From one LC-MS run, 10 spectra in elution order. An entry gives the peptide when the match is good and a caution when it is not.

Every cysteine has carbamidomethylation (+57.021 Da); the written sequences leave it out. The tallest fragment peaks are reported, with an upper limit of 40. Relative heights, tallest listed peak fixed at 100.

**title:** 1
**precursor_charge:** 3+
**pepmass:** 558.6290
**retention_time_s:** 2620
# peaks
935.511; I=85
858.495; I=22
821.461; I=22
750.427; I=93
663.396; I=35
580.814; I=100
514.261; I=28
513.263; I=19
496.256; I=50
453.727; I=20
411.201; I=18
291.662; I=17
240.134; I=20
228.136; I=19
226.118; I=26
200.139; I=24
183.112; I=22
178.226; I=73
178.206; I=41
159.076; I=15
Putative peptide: QVTGQPQNASFVK[GG]R
Confidence: 90%
Chemical formula: C71H116N24O23
Matched peaks: 159.076 -> internal-TG | 200.139 -> a(2)+ | 226.118 -> internal-QP | 228.136 -> b(2)+ | 411.201 -> internal-GQPQ | 496.256 -> b(5)-H2O+ | 514.261 -> b(5)+ | 580.814 -> y(9)++ | 663.396 -> y(4)+ | 750.427 -> y(5)+ | 821.461 -> y(6)+ | 935.511 -> y(7)+

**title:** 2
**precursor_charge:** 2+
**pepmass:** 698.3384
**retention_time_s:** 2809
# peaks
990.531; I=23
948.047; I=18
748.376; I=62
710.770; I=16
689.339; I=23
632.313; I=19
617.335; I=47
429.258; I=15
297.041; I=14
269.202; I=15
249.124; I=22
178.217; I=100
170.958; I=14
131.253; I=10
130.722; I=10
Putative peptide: EFEK[GG]MNQSLR
Confidence: 90%
Chemical formula: C58H94N18O20S
Matched peaks: 249.124 -> a(2)+ | 617.335 -> y(5)+ | 689.339 -> precursor-H2O++ | 748.376 -> y(6)+ | 990.531 -> y(7)+

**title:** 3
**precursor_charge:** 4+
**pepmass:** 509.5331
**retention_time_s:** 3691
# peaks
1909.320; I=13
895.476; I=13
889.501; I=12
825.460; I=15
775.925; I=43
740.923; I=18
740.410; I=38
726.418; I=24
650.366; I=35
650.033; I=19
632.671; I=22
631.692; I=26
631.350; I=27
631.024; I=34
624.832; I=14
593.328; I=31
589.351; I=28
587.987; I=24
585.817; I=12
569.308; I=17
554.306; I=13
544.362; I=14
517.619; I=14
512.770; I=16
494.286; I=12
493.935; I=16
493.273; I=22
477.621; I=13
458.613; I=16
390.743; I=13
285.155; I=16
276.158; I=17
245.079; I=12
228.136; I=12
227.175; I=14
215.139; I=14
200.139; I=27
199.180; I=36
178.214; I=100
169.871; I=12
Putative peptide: SGLNIAHFK[GG]QHVSIIEK
Confidence: 85%
Chemical formula: C91H147N27O26
Matched peaks: 276.158 -> y(2)+ | 285.155 -> internal-GLN | 493.935 -> y(11)+++ | 517.619 -> y(12)+++ | 589.351 -> y(5)+ | 593.328 -> y(14)+++ | 631.024 -> y(15)+++ | 650.033 -> y(16)+++ | 650.366 -> y(16)+++ isotope | 740.410 -> y(11)++ | 775.925 -> y(12)++ | 889.501 -> y(14)++

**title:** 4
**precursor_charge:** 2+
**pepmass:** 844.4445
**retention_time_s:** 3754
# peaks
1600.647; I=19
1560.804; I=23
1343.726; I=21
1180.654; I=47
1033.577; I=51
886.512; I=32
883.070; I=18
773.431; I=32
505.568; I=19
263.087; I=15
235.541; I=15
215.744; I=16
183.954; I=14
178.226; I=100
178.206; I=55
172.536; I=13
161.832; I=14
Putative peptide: KTDYFFLEVQK[GG]R
Confidence: 90%
Chemical formula: C78H118N20O22
Matched peaks: 773.431 -> y(5)+ | 886.512 -> y(6)+ | 1033.577 -> y(7)+ | 1180.654 -> y(8)+ | 1343.726 -> y(9)+

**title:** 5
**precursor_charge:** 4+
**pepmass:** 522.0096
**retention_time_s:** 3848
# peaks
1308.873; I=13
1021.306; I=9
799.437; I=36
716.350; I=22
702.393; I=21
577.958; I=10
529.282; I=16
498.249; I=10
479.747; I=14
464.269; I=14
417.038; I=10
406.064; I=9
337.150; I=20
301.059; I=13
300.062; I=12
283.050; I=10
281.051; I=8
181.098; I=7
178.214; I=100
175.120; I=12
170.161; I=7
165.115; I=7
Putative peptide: EPQPAASEAFVK[GG]FADAHR
Confidence: 90%
Chemical formula: C92H137N27O29
Matched peaks: 175.120 -> y(1)+ | 337.150 -> b(3)-H2O+ | 479.747 -> y(7)++ | 498.249 -> y(4)+ | 529.282 -> y(8)++ | 716.350 -> y(6)+

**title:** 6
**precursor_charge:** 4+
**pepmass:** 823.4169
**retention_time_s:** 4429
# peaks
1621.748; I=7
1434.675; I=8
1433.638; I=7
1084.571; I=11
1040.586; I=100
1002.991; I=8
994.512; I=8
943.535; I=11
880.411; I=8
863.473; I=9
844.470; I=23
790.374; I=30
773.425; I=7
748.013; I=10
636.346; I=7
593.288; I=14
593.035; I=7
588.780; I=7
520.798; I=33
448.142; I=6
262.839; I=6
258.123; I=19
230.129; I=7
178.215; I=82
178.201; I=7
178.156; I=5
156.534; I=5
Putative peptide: AWEGNYLASKPDTPQTSGTFVPVANELK[GG]R
Confidence: 60%
Matched peaks: 230.129 -> a(2)+ | 258.123 -> b(2)+ | 520.798 -> y(8)++ | 773.425 -> y(5)+ | 844.470 -> y(6)+ | 880.411 -> b(16)++ | 943.535 -> y(7)+ | 1040.586 -> y(8)+

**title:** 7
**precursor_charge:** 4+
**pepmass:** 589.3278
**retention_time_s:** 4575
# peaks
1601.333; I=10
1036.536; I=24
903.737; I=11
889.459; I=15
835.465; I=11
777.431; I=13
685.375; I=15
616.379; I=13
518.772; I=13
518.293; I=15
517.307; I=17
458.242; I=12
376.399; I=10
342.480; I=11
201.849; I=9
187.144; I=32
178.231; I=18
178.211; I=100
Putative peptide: TLVAHYPPVQVLFEK[GG]GNLSK
Confidence: 60%
Matched peaks: 187.144 -> a(2)+ | 518.293 -> y(5)+ | 518.772 -> y(8)++ | 685.375 -> b(6)+ | 835.465 -> y(14)++ | 889.459 -> y(7)+ | 1036.536 -> y(8)+

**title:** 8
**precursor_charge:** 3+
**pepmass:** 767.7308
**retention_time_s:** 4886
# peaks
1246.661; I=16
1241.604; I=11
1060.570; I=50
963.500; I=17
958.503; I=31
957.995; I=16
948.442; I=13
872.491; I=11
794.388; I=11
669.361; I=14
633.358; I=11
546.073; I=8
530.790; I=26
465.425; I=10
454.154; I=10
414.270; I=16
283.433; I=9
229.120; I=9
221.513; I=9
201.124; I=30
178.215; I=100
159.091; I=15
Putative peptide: DLGTPSEK[GG]IWPGYSELPAVK
Confidence: 90%
Chemical formula: C105H161N25O33
Matched peaks: 159.091 -> imm(W) | 201.124 -> a(2)+ | 229.120 -> b(2)+ | 414.270 -> y(4)+ | 530.790 -> y(10)++ | 669.361 -> internal-PSEK[GG]I | 957.995 -> y(16)++ | 958.503 -> y(16)++ isotope | 963.500 -> y(9)+ | 1060.570 -> y(10)+ | 1241.604 -> b(10)+ | 1246.661 -> y(11)+

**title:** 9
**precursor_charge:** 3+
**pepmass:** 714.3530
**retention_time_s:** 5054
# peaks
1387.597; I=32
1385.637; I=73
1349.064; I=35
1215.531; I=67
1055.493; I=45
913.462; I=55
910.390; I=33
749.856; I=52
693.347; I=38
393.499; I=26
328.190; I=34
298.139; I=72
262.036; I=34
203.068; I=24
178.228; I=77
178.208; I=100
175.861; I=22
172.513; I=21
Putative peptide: DSLVDIIGICK[GG]SYEDATK
Confidence: 80%
Alternatives: DSLVDIIGICKSYEDATK[GG] [10%]
Matched peaks, assuming the first: 203.068 -> b(2)+ | 298.139 -> b(3)-H2O+ | 328.190 -> internal-LVD | 749.856 -> y(12)++ | 913.462 -> y(15)++ | 1055.493 -> y(8)+ | 1215.531 -> y(9)+ | 1385.637 -> y(11)+

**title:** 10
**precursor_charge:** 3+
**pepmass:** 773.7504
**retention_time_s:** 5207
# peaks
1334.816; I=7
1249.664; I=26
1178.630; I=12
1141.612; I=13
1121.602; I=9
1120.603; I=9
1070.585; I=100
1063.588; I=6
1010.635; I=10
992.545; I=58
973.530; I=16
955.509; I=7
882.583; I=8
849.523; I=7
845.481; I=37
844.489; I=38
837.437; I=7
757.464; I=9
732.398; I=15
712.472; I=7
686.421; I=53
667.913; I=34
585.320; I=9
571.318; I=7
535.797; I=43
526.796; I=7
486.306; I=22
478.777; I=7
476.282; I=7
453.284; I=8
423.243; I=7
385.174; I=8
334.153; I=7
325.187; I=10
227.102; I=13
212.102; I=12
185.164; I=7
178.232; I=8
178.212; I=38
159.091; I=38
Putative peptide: KEDLVFIFWAPESAPLK[GG]SK
Confidence: 95%
Alternatives: KEDLVFIFWAPESAPLKSK[GG] [5%]
Chemical formula: C110H167N25O30
Matched peaks, assuming the first: 159.091 -> imm(W) | 227.102 -> internal-PE | 385.174 -> internal-APES | 423.243 -> b(7)++ | 453.284 -> internal-PLK[GG] | 476.282 -> y(3)+ | 526.796 -> y(9)-H2O++ | 535.797 -> y(9)++ | 571.318 -> y(10)++ | 585.320 -> b(5)+ | 686.421 -> y(5)+ | 732.398 -> b(6)+ | 757.464 -> y(6)+ | 844.489 -> y(7)+ | 845.481 -> b(7)+ | 955.509 -> y(8)-H2O+ | 973.530 -> y(8)+ | 992.545 -> b(8)+ | 1070.585 -> y(9)+ | 1141.612 -> y(10)+ | 1178.630 -> b(9)+ | 1249.664 -> b(10)+

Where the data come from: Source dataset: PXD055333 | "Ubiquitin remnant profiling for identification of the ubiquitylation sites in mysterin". Origin (species): Homo sapiens. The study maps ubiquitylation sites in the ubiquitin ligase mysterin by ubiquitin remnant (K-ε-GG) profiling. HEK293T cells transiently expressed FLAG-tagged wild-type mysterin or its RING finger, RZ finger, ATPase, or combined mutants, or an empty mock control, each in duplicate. The sample: strain: HEK293T; material: cells; extract: K-ε-GG ubiquitin remnant peptide enrichment. The protein sample was treated with trypsin for digestion. Fragmentation by HCD; spectra measured on Orbitrap Fusion Lumos.